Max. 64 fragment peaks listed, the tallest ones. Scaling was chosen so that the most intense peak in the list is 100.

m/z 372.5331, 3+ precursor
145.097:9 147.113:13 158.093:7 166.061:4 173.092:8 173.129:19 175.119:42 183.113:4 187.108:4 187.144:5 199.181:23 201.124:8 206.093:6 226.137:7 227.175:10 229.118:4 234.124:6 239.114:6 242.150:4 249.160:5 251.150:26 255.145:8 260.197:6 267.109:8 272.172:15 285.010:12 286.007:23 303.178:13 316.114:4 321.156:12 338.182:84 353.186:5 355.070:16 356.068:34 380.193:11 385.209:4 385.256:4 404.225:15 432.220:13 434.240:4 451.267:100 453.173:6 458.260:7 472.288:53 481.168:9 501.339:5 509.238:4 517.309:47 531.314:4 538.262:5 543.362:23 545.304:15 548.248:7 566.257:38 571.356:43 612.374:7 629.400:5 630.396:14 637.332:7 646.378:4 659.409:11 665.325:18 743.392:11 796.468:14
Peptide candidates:
1) LHEEGVIYR, 0.99
Modifications: none | Monoisotopic mass: 1114.5771 Da | Share of listed intensity explained: 39% | Bond coverage: 7 of 8 | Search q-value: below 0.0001 | From protein: Valine--tRNA ligase (Vars1, Q9Z1Q9) | Residues whose order the peaks leave open: L1-H2
Annotated peaks: 175.119 y1 +R; 338.182 y2 +Y; 451.267 y3 +I; 226.137 y3²⁺; 251.150 b2 +LH; 380.193 b3 +E; 509.238 b4 +E; 566.257 b5 +G; 665.325 b6 +V; 158.093 y1-NH3; 321.156 y2-NH3; 434.240 y3-NH3; 548.248 b5-H2O; 538.262 a5; 637.332 a6; 316.114 int. EEG; 453.173 int. HEEG

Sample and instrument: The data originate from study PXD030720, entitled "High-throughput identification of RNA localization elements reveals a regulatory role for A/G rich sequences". Sample species: Mus musculus. The sample: material: RNA pull-down eluate from differentiated neuronal cell lysate; extract: desthiobiotinylated RNA affinity purification. Digested with trypsin. Which instrument? Q Exactive HF. Where isotope peaks gave a fragment's charge, it was converted to its singly charged m/z.